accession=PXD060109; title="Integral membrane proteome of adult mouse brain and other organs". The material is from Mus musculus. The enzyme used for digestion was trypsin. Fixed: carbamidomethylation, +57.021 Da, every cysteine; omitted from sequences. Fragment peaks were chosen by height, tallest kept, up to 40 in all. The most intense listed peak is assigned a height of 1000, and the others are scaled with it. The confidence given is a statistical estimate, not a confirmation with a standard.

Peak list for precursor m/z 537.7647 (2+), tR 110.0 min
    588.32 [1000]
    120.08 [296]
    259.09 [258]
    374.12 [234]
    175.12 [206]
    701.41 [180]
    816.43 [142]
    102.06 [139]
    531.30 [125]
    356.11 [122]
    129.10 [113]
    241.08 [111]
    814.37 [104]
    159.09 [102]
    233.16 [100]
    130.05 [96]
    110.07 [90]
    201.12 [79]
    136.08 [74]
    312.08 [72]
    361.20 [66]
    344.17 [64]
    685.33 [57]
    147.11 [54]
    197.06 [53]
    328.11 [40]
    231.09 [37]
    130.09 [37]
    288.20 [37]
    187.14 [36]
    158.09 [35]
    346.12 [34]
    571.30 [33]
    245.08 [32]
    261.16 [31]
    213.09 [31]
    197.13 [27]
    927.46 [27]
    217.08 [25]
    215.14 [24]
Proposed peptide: [Formyl]-TEDIGGLWR - 0.85 or T[Formyl]EDIGGLWR - 0.05
The doubt is over which residue is modified.
Backbone bonds with an ion: 7 of 8 | Measured neutral mass: 1073.515 Da | Order not shown by the fragments: G6-L7
Assignments (first sequence): 102.06 is a(1) | 130.05 is b(1) | 158.09 is y(1)-NH3 | 159.09 is W immonium | 175.12 is y(1) | 217.08 is int. ED-CO | 231.09 is a(2) | 241.08 is b(2)-H2O | 245.08 is int. ED | 259.09 is b(2) | 344.17 is y(2)-NH3 | 346.12 is a(3) | 356.11 is b(3)-H2O | 361.20 is y(2) | 374.12 is b(3) | 531.30 is y(4) | 571.30 is y(5)-NH3 | 588.32 is y(5) | 701.41 is y(6) | 816.43 is y(7) | 927.46 is y(8)-H2O